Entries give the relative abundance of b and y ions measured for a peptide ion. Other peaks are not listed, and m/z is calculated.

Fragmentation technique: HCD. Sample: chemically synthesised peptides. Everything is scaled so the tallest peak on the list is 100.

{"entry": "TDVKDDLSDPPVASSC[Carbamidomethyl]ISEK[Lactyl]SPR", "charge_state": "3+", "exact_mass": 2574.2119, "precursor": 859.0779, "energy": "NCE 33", "ms2": [[175.119,76,"y1"],[217.082,16,"b2"],[272.172,49,"y2"],[359.204,21,"y3"],[495.225,14,"b9(2+)"],[543.751,19,"b10(2+)"],[559.320,24,"y4"],[592.278,15,"b11(2+)"],[674.299,19,"b6"],[688.362,16,"y5"],[775.394,100,"y6"],[787.383,17,"b7"],[888.479,53,"y7"],[989.442,93,"b9"],[1086.495,21,"b10"],[1183.548,14,"b11"],[1222.573,16,"y10"]]}

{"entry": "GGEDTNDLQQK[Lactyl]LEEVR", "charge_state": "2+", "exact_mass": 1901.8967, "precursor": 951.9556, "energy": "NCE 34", "ms2": [[175.119,57,"y1"],[244.093,28,"b3"],[274.187,67,"y2"],[359.120,10,"b4"],[403.230,40,"y3"],[460.167,12,"b5"],[532.273,55,"y4"],[645.357,72,"y5"],[845.473,67,"y6"],[973.531,93,"y7"],[1101.590,100,"y8"],[1214.674,60,"y9"],[1329.701,47,"y10"],[1443.744,39,"y11"]]}

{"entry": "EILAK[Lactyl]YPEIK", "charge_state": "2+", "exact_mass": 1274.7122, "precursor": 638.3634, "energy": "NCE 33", "ms2": [[147.113,19,"y1"],[243.134,40,"b2"],[260.197,30,"y2"],[325.181,3,"y5(2+)"],[356.218,8,"b3"],[389.239,3,"y3"],[425.239,8,"y6(2+)"],[427.255,1,"b4"],[460.758,3,"y7(2+)"],[486.292,100,"y4"],[517.300,3,"y8(2+)"],[627.371,1,"b5"],[649.356,57,"y5"],[849.472,40,"y6"],[920.509,53,"y7"],[1033.593,38,"y8"]]}

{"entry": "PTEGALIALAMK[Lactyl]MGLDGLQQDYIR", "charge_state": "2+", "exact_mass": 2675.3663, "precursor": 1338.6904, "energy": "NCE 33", "ms2": [[175.119,95,"y1"],[456.209,81,"b5"],[569.293,100,"b6"],[682.377,50,"b7"]]}

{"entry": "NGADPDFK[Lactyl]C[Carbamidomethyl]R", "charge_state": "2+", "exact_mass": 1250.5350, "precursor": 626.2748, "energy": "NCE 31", "ms2": [[172.072,100,"b2"],[175.119,27,"y1"],[243.109,76,"b3"],[358.136,51,"b4"],[455.188,2,"b5"],[540.743,1,"y8(2+)"],[570.215,1,"b6"],[682.334,42,"y4"],[717.284,2,"b7"],[1077.431,4,"b9"],[1080.478,5,"y8"],[1137.499,20,"y9"]]}

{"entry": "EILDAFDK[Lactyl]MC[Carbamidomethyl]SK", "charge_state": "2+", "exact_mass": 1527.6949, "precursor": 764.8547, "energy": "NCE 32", "ms2": [[147.113,24,"y1"],[234.145,25,"y2"],[243.134,100,"b2"],[356.218,12,"b3"],[471.245,14,"b4"],[542.282,4,"b5"],[568.271,1,"b9(2+)"],[587.249,2,"y9(2+)"],[643.791,1,"y10(2+)"],[689.350,2,"b6"],[691.802,1,"b11(2+)"],[804.377,2,"b7"],[840.359,1,"y6"],[987.427,1,"y7"],[1004.494,1,"b8"]]}

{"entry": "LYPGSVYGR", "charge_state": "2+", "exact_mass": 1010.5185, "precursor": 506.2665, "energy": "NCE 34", "ms2": [[175.119,8,"y1"],[232.140,3,"y2"],[277.155,4,"b2"],[368.193,57,"y7(2+)"],[395.204,13,"y3"],[494.272,7,"y4"],[581.304,25,"y5"],[638.326,66,"y6"],[735.378,100,"y7"],[898.442,1,"y8"]]}